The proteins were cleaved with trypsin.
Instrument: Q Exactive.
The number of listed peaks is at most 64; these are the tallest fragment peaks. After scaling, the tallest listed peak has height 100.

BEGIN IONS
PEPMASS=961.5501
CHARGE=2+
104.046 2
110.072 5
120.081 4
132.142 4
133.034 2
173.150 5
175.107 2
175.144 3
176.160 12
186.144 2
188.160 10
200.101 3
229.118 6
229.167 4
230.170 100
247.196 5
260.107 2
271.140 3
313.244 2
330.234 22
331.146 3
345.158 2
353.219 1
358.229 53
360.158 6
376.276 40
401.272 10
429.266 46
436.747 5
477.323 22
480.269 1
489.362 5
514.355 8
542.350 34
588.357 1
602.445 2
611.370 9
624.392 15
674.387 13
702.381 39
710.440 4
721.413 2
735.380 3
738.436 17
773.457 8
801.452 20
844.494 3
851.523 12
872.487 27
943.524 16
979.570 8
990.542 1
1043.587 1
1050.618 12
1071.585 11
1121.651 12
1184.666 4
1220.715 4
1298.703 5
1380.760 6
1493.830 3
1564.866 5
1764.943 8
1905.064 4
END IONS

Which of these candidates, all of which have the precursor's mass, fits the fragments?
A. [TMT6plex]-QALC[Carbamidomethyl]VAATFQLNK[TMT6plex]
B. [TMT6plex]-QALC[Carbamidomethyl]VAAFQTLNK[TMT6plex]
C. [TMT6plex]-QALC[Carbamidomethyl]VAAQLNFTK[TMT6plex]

C, namely [TMT6plex]-QALC[Carbamidomethyl]VAAQLNFTK[TMT6plex].

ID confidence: high, 99%
Annotated peaks:
ion	m/z
F immonium	120.081
AQ internal	200.101
whole tag	230.170
C[Carbamidomethyl]V internal	260.107
AAQ internal	271.140
a1	330.234
C[Carbamidomethyl]VA internal	331.146
ALC[Carbamidomethyl] internal	345.158
b1	358.229
y1	376.276
a2	401.272
b2	429.266
y2	477.323
a3	514.355
b3	542.350
y3	624.392
a4	674.387
b4	702.381
y4-NH3	721.413
y4	738.436
a5	773.457
b5	801.452
a6	844.494
y5	851.523
b6	872.487
b7	943.524
y6	979.570
a8	1043.587
y7	1050.618
b8	1071.585
y8	1121.651
b9	1184.666
y9	1220.715
b10	1298.703
y10	1380.760
y11	1493.830
y12	1564.866